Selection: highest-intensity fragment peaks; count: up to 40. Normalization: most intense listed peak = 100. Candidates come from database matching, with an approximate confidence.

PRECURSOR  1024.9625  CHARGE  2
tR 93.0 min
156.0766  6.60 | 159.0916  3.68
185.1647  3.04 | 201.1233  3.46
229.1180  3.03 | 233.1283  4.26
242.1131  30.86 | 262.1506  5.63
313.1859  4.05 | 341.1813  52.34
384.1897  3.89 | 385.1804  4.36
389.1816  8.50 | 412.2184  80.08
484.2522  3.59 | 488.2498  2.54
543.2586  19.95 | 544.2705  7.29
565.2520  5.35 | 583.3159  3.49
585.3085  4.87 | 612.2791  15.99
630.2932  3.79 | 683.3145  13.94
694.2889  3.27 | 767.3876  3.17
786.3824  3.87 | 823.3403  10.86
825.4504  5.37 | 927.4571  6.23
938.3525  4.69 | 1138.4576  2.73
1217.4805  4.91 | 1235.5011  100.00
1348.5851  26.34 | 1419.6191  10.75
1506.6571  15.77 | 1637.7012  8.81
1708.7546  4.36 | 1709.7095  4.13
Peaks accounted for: 1235.5011 y11, 412.2184 b4, 341.1813 b3, 242.1131 b2, 1348.5851 y12, 543.2586 b5, 612.2791 b6-18, 1506.6571 y14, 683.3145 b7-18, 823.3403 y7, 1419.6191 y13, 1637.7012 y15, 389.1816 internal VAMS, 262.1506 y2, 565.2520 y5, 1217.4805 y11-18, 313.1859 a3, 630.2932 b6, 1138.4576 y10
Plausible peptides:
#1 (+42.01)-AQVAMSALPAEDEESSESR	very strong
Chemical formula: C82H133N23O36S
Mass error: +4.9 ppm
Bond coverage: 11 of 18
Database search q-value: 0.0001
Species: Rattus norvegicus
Measured neutral mass: 2047.910 Da
Order taken from the database: A1-Q2, A10-D12, S15-E17, S18-R19

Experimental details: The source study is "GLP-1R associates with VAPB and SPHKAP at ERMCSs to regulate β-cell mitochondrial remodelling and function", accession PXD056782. Taxonomy: Rattus norvegicus. Sample details: material: beta cell line (insulinoma cells); extract: anti-FLAG co-immunoprecipitate, on-bead tryptic digest. Proteolytic enzyme: trypsin. Spectra from Q Exactive, fragmentation method HCD.